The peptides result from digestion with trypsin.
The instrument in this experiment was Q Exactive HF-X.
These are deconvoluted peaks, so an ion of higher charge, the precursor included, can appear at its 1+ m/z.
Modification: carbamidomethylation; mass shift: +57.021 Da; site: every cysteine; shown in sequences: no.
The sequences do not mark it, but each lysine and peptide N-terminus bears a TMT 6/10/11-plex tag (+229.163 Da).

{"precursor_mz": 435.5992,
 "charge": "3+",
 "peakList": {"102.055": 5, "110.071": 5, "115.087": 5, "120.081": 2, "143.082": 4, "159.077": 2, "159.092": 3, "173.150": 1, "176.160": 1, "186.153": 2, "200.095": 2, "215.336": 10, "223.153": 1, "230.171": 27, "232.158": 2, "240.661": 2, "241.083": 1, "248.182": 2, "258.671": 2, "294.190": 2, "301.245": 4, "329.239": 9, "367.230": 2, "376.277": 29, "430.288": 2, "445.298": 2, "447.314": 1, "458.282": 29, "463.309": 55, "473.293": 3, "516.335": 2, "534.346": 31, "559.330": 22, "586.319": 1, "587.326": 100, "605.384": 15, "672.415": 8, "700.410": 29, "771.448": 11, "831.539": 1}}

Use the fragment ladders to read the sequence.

Precursor: m/z 435.5992; charge: 3+; neutral mass: 1303.776 Da.

Starting from water plus a proton (19.018), the y series reads from the C-terminus:
y1 376.277: +357.259 = K(+229.16)
y2 463.309: +87.032 = S
y3 534.346: +71.037 = A
y4 605.384: +71.038 = A
Beyond the last y ion, up to the whole peptide (MH+): 699.40 = a gap, not read here

From a start of one proton (1.007), the b ions read from the N-terminal end:
b1 329.239: +328.232 = V with the terminal +229.16
b2 458.282: +129.043 = E
b3 587.326: +129.044 = E
b4 700.410: +113.084 = L/I
b5 771.448: +71.038 = A
MH+ less water exceeds the last b ion by 515.32, corresponding to a gap, not read here

The peptide VEEIAASK is the match, with a theoretical mass of 1303.775 Da. Caveat: nothing in these steps tells L from I.

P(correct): 0.99
Fragment ions: y1 376.28, y2 463.31, y2++ 232.16, y3 534.35, y4 605.38, b1 329.24, b2 458.28, b3 587.33, b4 700.41, b5 771.45, y2-H2O 445.30, y2-H2O++ 223.15, y3-H2O 516.34, y3-H2O++ 258.67, y4-H2O++ 294.19, a1 301.25, a2 430.29, a3 559.33, a4 672.42, internal AA-CO 115.09, internal AA 143.08, internal AS 159.08, immonium E 102.06, cleaved tag 230.17